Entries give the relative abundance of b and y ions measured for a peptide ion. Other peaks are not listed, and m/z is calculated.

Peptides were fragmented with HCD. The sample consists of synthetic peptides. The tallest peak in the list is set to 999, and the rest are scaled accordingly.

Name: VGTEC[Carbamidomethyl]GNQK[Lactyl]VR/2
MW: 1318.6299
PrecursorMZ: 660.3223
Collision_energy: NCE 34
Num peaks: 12
157.097 143 b2
175.119 370 y1
258.145 238 b3
274.187 254 y2
358.706 9 y5²⁺
387.187 44 b4
474.303 269 y3
602.362 237 y4
610.788 15 y10²⁺
716.405 185 y5
773.426 999 y6
1220.569 122 y10

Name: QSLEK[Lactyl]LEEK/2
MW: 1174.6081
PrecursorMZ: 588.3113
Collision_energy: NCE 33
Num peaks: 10
147.113 512 y1
216.098 382 b2
276.155 513 y2
329.182 80 b3
405.198 165 y3
458.225 69 b4
518.282 47 y4
718.398 999 y5
960.525 147 y7
1047.557 114 y8

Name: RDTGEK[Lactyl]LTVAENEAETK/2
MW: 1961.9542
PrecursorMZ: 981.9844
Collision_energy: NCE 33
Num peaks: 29
147.113 331 y1
248.160 992 y2
272.135 195 b2
377.203 215 y3
448.240 500 y4
487.251 148 b8²⁺
536.785 47 b9²⁺
559.247 258 b5
572.304 84 b10²⁺
577.283 139 y5
636.825 103 b11²⁺
691.326 192 y6
758.368 346 b13²⁺
759.363 364 b6
820.368 122 y7
872.447 372 b7
891.405 262 y8
973.495 999 b8
990.474 61 y9
1072.563 725 b9
1091.521 145 y10
1143.600 365 b10
1204.606 52 y11
1272.643 572 b11
1386.686 207 b12
1515.729 392 b13
1586.766 223 b14
1715.808 445 b15
1816.856 145 b16

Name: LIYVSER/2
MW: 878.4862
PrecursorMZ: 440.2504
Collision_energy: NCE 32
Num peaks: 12
175.119 156 y1
227.175 181 b2
304.162 17 y2
327.166 27 y5²⁺
383.708 4 y6²⁺
390.239 16 b3
391.194 140 y3
489.307 7 b4
490.262 200 y4
653.325 999 y5
705.382 1 b6
766.409 74 y6

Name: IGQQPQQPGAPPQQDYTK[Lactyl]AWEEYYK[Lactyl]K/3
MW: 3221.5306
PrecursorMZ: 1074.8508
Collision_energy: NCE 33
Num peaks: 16
147.113 378 y1
299.171 225 b3
347.229 761 y2
427.230 252 b4
510.292 433 y3
652.341 530 b6
673.356 293 y4
780.400 386 b7
802.398 228 y5
931.441 500 y6
1005.511 523 b10
1012.468 160 y14²⁺
1109.521 999 y16²⁺
1117.520 591 y7
1188.557 354 y8
1388.673 133 y9

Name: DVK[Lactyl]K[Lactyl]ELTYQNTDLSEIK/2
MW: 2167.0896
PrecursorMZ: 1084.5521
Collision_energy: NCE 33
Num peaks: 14
147.113 323 y1
215.103 136 b2
260.197 360 y2
415.219 999 b3
476.271 340 y4
589.356 499 y5
615.335 160 b4
704.383 116 y6
744.377 186 b5
919.473 280 y8
1047.532 239 y9
1210.595 292 y10
1311.643 333 y11
1424.727 161 y12

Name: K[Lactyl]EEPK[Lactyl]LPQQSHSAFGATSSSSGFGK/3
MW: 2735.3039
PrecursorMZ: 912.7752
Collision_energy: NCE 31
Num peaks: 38
147.113 72 y1
204.134 221 y2
330.166 797 b2
335.164 39 y7²⁺
351.203 123 y3
408.224 100 y4
429.204 35 y9²⁺
435.234 11 b6²⁺
459.209 697 b3
493.233 44 y11²⁺
495.256 54 y5
556.261 44 b4
602.286 37 y13²⁺
669.320 89 y7
756.377 294 b5
802.899 48 b13²⁺
857.400 154 y9
869.461 422 b6
904.944 13 b15²⁺
934.432 999 y19²⁺
966.514 26 b7
985.458 263 y11
990.974 124 y20²⁺
990.987 124 b17²⁺
1091.032 40 y21²⁺
1121.535 74 b20²⁺
1132.527 112 y12
1139.559 353 y22²⁺
1165.051 38 b21²⁺
1203.564 96 y13
1204.080 91 y23²⁺
1290.596 10 y14
1514.687 94 y16
1533.754 15 b12
1604.792 40 b13
1770.804 11 y18
1867.857 43 y19
1980.941 37 y20

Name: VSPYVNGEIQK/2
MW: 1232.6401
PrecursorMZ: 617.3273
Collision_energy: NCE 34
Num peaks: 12
147.113 329 y1
187.108 206 b2
275.171 140 y2
388.255 207 y3
517.298 46 y4
524.277 591 y9²⁺
574.320 252 y5
688.362 686 y6
787.431 999 y7
950.494 668 y8
1047.547 428 y9
1134.579 59 y10